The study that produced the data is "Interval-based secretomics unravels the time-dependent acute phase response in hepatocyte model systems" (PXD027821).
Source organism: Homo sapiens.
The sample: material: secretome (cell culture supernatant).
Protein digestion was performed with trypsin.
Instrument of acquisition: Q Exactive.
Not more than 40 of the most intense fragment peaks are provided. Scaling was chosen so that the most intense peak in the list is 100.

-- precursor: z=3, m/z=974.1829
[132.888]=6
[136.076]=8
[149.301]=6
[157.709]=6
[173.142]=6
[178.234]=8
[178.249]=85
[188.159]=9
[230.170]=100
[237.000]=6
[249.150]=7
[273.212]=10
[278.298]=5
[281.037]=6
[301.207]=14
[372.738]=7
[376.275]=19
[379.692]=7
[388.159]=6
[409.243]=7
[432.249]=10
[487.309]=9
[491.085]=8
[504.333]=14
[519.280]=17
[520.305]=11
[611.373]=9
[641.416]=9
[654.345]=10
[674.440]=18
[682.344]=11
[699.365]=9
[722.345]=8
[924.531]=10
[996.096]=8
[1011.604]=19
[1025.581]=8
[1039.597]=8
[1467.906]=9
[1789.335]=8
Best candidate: [TMT6plex]-AMSYK[TMT6plex]PIC[Carbamidomethyl]PTC[Carbamidomethyl]QTSYGIQK[TMT6plex] [almost certain]
Molecular formula: C120[13C]12H213N28[15N]3O36S3
Error: +0.1 ppm
Share of listed intensity explained: 55%
Source protein: E3 ubiquitin-protein ligase DTX3L (DTX3L, Q8TDB6)
Protein positions: 589-607
Organism: Homo sapiens
Measured neutral mass: 2919.527 Da
Residues the ladder does not order: P6-Q12, S14-Y15, G16-I17
Ion assignments:
136.08  immonium Y
230.17  whole tag
273.21  a1
301.21  b1
376.28  y1
432.25  b2
487.31  y2-NH3
504.33  y2
519.28  b3
520.31  b5++
654.35  a4
674.44  y4
682.34  b4
924.53  y6
1011.60  a5
1025.58  y7
1039.60  b5